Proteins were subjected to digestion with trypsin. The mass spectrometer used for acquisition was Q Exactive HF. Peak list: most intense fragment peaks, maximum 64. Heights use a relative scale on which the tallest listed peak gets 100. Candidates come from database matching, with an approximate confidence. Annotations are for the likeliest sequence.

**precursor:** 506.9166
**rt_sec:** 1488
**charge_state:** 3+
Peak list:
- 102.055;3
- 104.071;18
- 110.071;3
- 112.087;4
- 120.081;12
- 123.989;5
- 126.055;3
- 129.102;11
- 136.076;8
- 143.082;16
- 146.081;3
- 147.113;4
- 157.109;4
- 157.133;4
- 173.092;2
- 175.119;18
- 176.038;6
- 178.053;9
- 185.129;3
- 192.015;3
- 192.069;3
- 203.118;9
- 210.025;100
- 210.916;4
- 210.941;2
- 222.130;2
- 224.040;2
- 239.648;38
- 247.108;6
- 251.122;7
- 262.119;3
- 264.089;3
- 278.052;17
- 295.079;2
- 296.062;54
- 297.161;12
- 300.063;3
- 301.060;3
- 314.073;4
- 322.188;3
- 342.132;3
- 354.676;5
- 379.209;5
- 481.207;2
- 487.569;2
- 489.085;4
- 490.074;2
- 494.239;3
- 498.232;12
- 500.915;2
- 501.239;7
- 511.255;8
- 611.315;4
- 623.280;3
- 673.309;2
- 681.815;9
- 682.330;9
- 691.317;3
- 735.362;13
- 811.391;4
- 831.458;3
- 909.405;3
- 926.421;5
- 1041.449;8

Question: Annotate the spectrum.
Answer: y1 +R = 175.119, y3²⁺ +FR = 239.648, y4²⁺ +D = 297.161, y5²⁺ +D = 354.676, y8²⁺ +LAE = 511.255, y11²⁺ +PED = 681.815, b4 = 498.232, b5 +L = 611.315, b7 +AE = 811.391, b8 +D = 926.421, b9 +D = 1041.449, y1-H2O = 157.109, y5-NH3 = 691.317, y11-NH3²⁺ = 673.309, b4-NH3 = 481.207, parent-H2O³⁺ = 500.915, parent-NH3³⁺ = 501.239, PED internal = 342.132, immonium E = 102.055, immonium R-NH3 = 112.087, immonium F = 120.081

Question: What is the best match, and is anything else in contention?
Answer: RPEDLAEDDFRR
Confidence: very strong, 99%

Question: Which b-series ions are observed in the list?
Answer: b4, b5, b7, b8 and b9.

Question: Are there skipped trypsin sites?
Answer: Total missed: 1 (after R11).

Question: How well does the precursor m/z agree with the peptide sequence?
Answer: That is an error of +3.7 ppm, since the calculated m/z is 506.9147.

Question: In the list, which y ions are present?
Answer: y1, y3, y4, y5, y8 and y11.